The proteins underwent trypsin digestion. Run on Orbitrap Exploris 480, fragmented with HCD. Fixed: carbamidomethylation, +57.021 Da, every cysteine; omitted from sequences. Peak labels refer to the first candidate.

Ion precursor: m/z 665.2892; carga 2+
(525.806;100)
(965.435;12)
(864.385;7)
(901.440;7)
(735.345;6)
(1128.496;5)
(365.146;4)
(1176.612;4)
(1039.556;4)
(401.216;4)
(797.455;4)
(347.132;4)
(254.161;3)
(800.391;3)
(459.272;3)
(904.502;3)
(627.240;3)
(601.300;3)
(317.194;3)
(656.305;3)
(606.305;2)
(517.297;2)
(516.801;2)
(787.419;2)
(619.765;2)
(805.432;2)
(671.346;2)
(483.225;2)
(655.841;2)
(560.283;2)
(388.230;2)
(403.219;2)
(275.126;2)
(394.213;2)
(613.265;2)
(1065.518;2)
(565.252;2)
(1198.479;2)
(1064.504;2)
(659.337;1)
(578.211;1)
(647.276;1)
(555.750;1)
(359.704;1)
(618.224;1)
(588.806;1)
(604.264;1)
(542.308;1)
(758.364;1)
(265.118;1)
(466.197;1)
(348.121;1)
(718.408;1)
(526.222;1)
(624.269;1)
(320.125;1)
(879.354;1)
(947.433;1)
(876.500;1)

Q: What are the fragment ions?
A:
965.44  y9
864.39  y8
901.44  y9-CH4SO
735.35  y7
1128.50  y10
365.15  b3
347.13  b3-H2O
800.39  y8-CH4SO
459.27  y5
317.19  y3
606.31  y6
671.35  y7-CH4SO
483.23  y9 2+
388.23  y4
1064.50  y10-CH4SO
578.21  b5-NH3
555.75  y10-H2O 2+
542.31  y6-CH4SO
466.20  b4
348.12  b3-NH3
947.43  y9-H2O

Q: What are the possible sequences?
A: NSYTEEM[Oxidation]AAAAR
Conf.: almost certain, 99%

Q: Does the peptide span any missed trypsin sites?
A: No missed sites.

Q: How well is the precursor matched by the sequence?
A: Theoretical m/z 665.2906; mass error -2.1 ppm.

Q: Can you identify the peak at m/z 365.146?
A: The m/z 365.146 peak is b3, meaning the first 3 residues (NSY), charge 1+.